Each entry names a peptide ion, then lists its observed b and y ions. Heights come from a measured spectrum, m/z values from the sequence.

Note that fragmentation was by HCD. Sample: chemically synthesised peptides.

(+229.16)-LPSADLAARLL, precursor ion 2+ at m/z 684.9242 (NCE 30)
343.254 1000 (b1)
562.835 231 (b9++)
619.377 77 (b10++)
656.445 385 (y6)
713.403 308 (b5)
1026.594 539 (y10)

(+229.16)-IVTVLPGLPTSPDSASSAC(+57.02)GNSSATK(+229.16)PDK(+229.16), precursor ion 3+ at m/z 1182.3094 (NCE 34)
343.254 260 (b1)
376.276 380 (y1)
442.323 230 (b2)
473.310 30 (y4++)
491.303 20 (y2)
523.834 20 (y5++)
543.370 310 (b3)
559.353 20 (y6++)
588.355 370 (y3)
602.869 20 (y7++)
642.439 660 (b4)
646.385 40 (y8++)
731.917 50 (y10++)
755.523 1000 (b5)
811.932 50 (y11++)
847.451 40 (y12++)
852.576 20 (b6)
890.967 40 (y13++)
909.597 120 (b7)
934.483 60 (y14++)
945.613 60 (y4)
970.001 20 (y15++)
1013.517 110 (y16++)
1022.681 270 (b8)
1046.661 50 (y5)
1117.698 30 (y6)
1119.557 100 (y18++)
1163.073 50 (y19++)
1204.730 50 (y7)
1262.124 160 (y21++)
1291.762 40 (y8)
1307.814 20 (b11)
1318.666 20 (y22++)
1395.703 110 (y24++)
1405.805 20 (y9)
1462.827 40 (y10)
1622.857 20 (y11)

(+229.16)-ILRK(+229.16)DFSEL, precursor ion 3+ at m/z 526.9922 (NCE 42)
132.102 591 (y1)
306.723 273 (b3++)
343.254 1000 (b1)
456.338 364 (b2)
485.352 91 (b4++)
542.866 227 (b5++)
562.319 91 (y7++)
612.439 91 (b3)
616.400 91 (b6++)
618.861 227 (y8++)
967.530 91 (y6)

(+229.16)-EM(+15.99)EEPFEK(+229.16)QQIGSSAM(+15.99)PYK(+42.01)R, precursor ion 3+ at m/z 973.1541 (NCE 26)
175.119 480 (y1)
345.224 90 (y2)
359.213 390 (b1)
506.248 80 (b2)
605.341 480 (y4)
635.291 280 (b3)
747.881 310 (b8++)
764.333 420 (b4)
811.910 420 (b9++)
823.413 90 (y6)
875.940 710 (b10++)
890.982 510 (y13++)
910.445 140 (y7)
932.482 1000 (b11++)
955.504 160 (y14++)
960.992 220 (b12++)
1004.509 100 (b13++)
1048.025 90 (b14++)
1054.499 390 (y9)
1077.564 560 (y16++)
1083.543 160 (b15++)
1137.497 210 (b7)
1142.086 150 (y17++)
1157.061 310 (b16++)
1167.583 150 (y10)
1295.641 150 (y11)
1372.172 120 (b19++)

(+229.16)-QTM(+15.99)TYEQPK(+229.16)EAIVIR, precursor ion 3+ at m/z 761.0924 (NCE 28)
175.119 1000 (y1)
288.203 90 (y2)
358.229 560 (b1)
387.271 110 (y3)
459.276 220 (b2)
500.355 60 (y4)
571.393 400 (y5)
577.877 760 (y8++)
606.312 120 (b3)
641.906 790 (y9++)
700.435 120 (y6)
706.427 160 (y10++)
707.360 180 (b4)
787.959 420 (y11++)
791.421 120 (b9++)
838.483 130 (y12++)
855.942 170 (b10++)
870.423 70 (b5)
891.461 140 (b11++)
948.003 140 (b12++)
962.524 120 (y14++)
997.537 230 (b13++)
999.465 210 (b6)
1054.079 270 (b14++)
1154.746 130 (y8)

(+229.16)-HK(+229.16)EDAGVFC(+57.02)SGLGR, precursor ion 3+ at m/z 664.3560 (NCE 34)
175.119 210 (y1)
232.140 20 (y2)
362.747 70 (b2++)
367.229 70 (b1)
402.246 40 (y4)
427.268 120 (b3++)
484.782 1000 (b4++)
489.278 50 (y5)
520.300 90 (b5++)
548.811 200 (b6++)
598.345 260 (b7++)
649.309 60 (y6)
671.880 120 (b8++)
751.895 50 (b9++)
795.411 30 (b10++)
796.377 120 (y7)
812.919 110 (y13++)
823.922 120 (b11++)
880.464 40 (b12++)
895.445 30 (y8)
908.974 80 (b13++)
952.467 80 (y9)
1023.504 220 (y10)
1138.531 40 (y11)
1267.574 20 (y12)

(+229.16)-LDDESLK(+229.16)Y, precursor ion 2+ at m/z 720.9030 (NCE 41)
182.081 40 (y1)
343.254 260 (b1)
458.281 520 (b2)
539.339 350 (y2)
573.308 1000 (b3)
630.366 60 (b7++)
652.423 170 (y3)
702.351 380 (b4)
739.455 150 (y4)
789.383 580 (b5)
868.498 160 (y5)
902.467 210 (b6)
983.525 130 (y6)
1098.552 110 (y7)

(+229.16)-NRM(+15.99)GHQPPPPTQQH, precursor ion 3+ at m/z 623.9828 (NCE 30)
156.077 1000 (y1)
284.135 120 (y2)
354.177 20 (y6++)
402.704 50 (y7++)
412.194 30 (y3)
421.219 60 (b5++)
451.230 170 (y8++)
485.248 440 (b6++)
513.242 20 (y4)
533.774 130 (b7++)
582.301 130 (b8++)
610.294 50 (y5)
612.299 70 (y11++)
630.827 70 (b9++)
647.350 20 (b3)
707.347 130 (y6)
729.877 230 (b11++)
793.907 520 (b12++)
804.400 130 (y7)
841.430 40 (b5)
857.936 800 (b13++)
901.453 260 (y8)
969.489 260 (b6)
1066.541 30 (b7)